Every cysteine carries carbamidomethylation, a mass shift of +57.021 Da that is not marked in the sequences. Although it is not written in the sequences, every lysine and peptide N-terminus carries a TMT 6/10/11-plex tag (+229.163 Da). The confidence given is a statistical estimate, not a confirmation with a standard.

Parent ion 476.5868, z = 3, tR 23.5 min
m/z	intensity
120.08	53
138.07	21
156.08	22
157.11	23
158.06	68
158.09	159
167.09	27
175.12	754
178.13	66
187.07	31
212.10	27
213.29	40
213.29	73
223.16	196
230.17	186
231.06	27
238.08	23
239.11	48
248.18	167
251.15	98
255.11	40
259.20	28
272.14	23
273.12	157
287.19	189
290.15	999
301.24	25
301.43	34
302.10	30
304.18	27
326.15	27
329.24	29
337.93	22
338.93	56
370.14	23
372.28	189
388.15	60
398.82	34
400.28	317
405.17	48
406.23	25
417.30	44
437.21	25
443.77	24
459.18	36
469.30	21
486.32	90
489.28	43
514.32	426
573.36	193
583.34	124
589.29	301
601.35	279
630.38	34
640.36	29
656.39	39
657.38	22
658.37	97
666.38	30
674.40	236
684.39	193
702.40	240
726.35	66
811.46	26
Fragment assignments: 157.11 y1-H2O, 158.09 y1-NH3, 175.12 y1, 187.07 int. AD, 223.16 int. HI-CO, 230.17 cleaved tag, 231.06 int. DD, 239.11 int. TH, 251.15 int. HI, 259.20 a1, 272.14 y2-H2O, 273.12 y2-NH3, 287.19 b1, 290.15 y2, 302.10 int. ADD, 326.15 int. STH, 372.28 a2, 388.15 y3-NH3, 400.28 b2, 405.17 y3, 437.21 int. HIAD, 459.18 y4-NH3, 486.32 a3, 514.32 b3, 573.36 a4, 583.34 b4-H2O, 589.29 y5, 601.35 b4, 674.40 a5, 684.39 b5-H2O, 702.40 b5, 726.35 y6
Candidate: GLNSTHIADDR (99%)
Modifications: only the fixed ones | Formula: C56[13C]4H99N18[15N]O21 | Monoisotopic mass: 1426.7367 Da | Error: +1.3 ppm | Share of listed intensity explained: 82% | Bond coverage: 9 of 10 | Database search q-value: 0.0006 | From protein: LETM1 domain-containing protein 1 (Letmd1, Q924L1)

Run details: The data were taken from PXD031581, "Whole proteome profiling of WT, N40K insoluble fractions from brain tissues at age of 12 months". Source organism: Mus musculus. Conditions of this sample: run type: fraction series; material: hippocampus; time: 12 months of age; extract: RIPA-insoluble fraction (8 M urea, 2% SDS); tmt mix: wild type and N40K transgenic; fraction: 32. Proteins were digested with trypsin. For these measurements the instrument was Q Exactive HF and fragmentation was done by HCD.